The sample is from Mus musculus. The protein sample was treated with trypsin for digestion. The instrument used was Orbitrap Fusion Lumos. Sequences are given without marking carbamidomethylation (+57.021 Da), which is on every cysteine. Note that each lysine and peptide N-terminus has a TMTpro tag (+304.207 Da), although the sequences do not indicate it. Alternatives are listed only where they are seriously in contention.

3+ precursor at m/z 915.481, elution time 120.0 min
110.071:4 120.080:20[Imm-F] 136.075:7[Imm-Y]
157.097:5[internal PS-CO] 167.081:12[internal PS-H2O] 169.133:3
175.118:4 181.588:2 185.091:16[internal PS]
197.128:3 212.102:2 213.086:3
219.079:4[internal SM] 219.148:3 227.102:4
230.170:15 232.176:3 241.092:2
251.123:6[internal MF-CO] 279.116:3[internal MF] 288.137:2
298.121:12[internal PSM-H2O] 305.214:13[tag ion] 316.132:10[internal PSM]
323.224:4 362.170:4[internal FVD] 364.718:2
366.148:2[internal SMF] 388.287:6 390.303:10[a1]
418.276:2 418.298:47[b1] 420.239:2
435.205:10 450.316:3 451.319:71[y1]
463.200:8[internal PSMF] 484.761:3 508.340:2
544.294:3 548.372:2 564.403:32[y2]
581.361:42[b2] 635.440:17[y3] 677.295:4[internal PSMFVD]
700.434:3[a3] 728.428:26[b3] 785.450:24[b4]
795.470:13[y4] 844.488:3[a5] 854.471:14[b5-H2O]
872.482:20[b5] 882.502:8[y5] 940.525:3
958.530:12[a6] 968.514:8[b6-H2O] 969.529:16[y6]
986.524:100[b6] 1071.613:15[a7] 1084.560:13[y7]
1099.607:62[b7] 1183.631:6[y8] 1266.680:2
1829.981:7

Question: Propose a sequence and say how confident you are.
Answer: IYFGSNIPSMFVDSSCALK
Assignment confidence: near certain, 99%

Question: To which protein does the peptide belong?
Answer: Erlin-1 (Erlin1, Q91X78), residues 297 to 315.